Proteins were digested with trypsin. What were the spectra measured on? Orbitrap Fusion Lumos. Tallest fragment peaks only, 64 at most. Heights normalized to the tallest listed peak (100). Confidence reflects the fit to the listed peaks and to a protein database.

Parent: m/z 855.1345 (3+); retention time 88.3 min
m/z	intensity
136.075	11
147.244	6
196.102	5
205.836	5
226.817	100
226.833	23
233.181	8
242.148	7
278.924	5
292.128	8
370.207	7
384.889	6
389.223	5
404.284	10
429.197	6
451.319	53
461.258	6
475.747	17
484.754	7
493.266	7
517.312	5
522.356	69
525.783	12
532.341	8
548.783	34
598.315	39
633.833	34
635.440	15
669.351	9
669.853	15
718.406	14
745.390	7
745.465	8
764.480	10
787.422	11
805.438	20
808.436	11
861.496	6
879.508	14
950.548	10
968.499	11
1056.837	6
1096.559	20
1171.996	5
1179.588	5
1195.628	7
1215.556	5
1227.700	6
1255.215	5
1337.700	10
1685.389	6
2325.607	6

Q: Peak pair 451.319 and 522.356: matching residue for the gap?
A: Taking the difference yields 71.037, in agreement with alanine (A), residue mass 71.037.

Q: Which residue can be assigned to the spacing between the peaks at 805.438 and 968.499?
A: Gap of 163.061 observed, consistent with residue mass 163.063 for tyrosine (Y).

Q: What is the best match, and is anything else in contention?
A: [+304.2071]-VQN[+0.9840]ASYQVAAYLADEIAK[+304.2071] [95%]

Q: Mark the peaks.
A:
451.319  y1+ +K[+304.2071]
522.356  y2+ +A
635.440  y3+ +I
764.480  y4+ +E
879.508  y5+ +D
950.548  y6+ +A
404.284  b1+ +[+304.2071]-V
532.341  b2+ +Q
718.406  b4+ +N[+0.9840]A
805.438  b5+ +S
968.499  b6+ +Y
1096.559  b7+ +Q
1195.628  b8+ +V
1337.700  b10+ +AA
861.496  y5-H2O+
787.422  b5-H2O+
242.148  int VAA
292.128  int YQ
370.207  int QVAA
429.197  int LADE
136.075  imm. Y